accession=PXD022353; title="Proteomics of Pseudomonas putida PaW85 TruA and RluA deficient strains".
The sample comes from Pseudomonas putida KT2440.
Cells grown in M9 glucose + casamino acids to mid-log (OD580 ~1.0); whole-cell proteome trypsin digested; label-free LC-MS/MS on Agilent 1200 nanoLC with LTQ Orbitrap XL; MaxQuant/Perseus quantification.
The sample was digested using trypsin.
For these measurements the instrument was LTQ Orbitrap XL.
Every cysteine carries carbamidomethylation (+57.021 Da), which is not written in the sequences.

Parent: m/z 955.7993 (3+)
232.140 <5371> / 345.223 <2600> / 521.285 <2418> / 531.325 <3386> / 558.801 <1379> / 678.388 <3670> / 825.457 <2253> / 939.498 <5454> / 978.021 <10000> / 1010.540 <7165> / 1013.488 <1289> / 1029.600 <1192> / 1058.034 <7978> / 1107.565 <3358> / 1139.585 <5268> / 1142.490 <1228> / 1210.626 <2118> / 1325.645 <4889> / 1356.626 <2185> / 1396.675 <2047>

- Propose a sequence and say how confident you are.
  ALAENNLDTAEVDLADAEANFFSVIGR (prob. 99%)

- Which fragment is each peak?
    232.140 y(2)
  345.223 y(3)
  531.325 y(5)
  678.388 y(6)
  825.457 y(7)
  939.498 y(8)
  1010.540 y(9)
  1013.488 b(10)
  1139.585 y(10)
  1210.626 y(11)
  1325.645 y(12)
  1356.626 b(13)
  1396.675 y(13)

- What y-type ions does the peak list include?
  y2, y3, y5, y6, y7, y8, y9, y10, y11, y12 and y13.

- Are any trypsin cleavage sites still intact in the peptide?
  Zero missed sites.